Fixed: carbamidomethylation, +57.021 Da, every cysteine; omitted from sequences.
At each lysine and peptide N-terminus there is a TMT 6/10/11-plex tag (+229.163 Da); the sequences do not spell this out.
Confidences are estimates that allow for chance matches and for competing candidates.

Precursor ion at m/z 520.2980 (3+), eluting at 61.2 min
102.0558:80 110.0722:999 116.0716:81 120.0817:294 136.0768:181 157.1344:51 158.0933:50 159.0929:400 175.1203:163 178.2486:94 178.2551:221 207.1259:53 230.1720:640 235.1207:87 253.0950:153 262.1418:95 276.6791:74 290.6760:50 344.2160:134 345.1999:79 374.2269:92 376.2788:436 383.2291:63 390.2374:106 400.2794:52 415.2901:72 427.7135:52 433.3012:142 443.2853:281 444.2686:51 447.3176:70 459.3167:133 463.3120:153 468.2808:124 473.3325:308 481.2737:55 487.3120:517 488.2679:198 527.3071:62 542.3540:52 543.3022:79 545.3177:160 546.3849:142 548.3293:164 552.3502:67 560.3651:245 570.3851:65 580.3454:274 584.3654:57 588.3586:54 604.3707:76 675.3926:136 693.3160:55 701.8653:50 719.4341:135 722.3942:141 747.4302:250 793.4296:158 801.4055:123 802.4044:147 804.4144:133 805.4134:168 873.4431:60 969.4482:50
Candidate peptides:
* SGIPYHDSPK, probability 0.99
Molecular formula: C65[13C]8H113N15[15N]2O20 | Intensity explained: 44% | Backbone bonds with an ion: 8 of 9 | Protein: Alanine--tRNA ligase (alaS, Q24UT2) | Protein's organism: Desulfitobacterium hafniense | Observed mass: 1557.872 Da | Specificity: one end was not made by the enzyme | Residues the ladder does not order: S1-G2
Annotation: 110.0722 is immonium H; 136.0768 is immonium Y; 230.1720 is whole tag; 374.2269 is b2; 376.2788 is y1; 459.3167 is a3; 473.3325 is y2; 487.3120 is b3; 488.2679 is y6++; 542.3540 is y3-H2O; 560.3651 is y3; 584.3654 is b4; 675.3926 is y4; 719.4341 is a5; 747.4302 is b5

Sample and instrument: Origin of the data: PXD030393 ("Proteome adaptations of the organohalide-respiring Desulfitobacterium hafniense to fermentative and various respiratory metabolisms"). The sample was obtained from Desulfitobacterium hafniense DCB-2. Sample details: strain: DCB-2; material: cells; extract: OFF-Gel peptide fraction; fraction: 09. Proteins were proteolysed with trypsin. Acquisition: HCD on Orbitrap Fusion Lumos.